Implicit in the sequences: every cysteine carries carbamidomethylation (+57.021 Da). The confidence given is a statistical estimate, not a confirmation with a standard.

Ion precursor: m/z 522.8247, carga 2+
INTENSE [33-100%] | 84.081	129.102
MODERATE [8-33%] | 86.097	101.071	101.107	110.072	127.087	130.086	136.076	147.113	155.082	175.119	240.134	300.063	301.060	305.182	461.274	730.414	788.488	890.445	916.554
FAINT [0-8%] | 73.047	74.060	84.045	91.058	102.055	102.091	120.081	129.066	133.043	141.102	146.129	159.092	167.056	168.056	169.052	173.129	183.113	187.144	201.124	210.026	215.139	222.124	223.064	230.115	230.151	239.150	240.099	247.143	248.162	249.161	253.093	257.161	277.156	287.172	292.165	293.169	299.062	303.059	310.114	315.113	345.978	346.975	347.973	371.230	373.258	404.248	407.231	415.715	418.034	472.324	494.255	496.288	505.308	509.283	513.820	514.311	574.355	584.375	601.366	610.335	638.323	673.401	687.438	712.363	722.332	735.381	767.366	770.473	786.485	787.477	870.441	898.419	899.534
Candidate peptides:
#1 KQTLLGVGTK (99%)
Chemical formula: C46H85N13O14
Theoretical neutral mass: 1043.6339 Da
Explained intensity: 59%
Cleavages seen: 9 of 9
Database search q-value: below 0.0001
Organism: Caenorhabditis elegans
Observed mass: 1043.635 Da
Order taken from the database: none
Labelled peaks: 74.06: imm(T), 84.05: imm(Q-NH3), 84.08: imm(K-NH3), 86.10: imm(L/I), 101.07: imm(Q), 101.11: a1, 129.10: y1-H2O, 130.09: y1-NH3, 147.11: y1, 230.15: y2-H2O, 239.15: b2-H2O, 240.13: b2-NH3, 248.16: y2, 257.16: b2, 287.17: y3-H2O, 305.18: y3, 404.25: y4, 461.27: y5, 513.82: precursor-H2O++, 514.31: precursor-NH3++, 574.36: y6, 584.38: b5, 687.44: y7, 770.47: y8-H2O, 788.49: y8, 899.53: y9-NH3, 916.55: y9

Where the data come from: The sample derives from Caenorhabditis elegans. Experimental condition: material: whole animals, neuronal proteins labelled by TurboID; genotype: pan-neuronal pkc-1(A160E) gain of function; pan-neuronal TurboID; time: young adult; extract: streptavidin-enriched proteins, total peptides. The sample was digested using trypsin. Acquired on Q Exactive HF with HCD.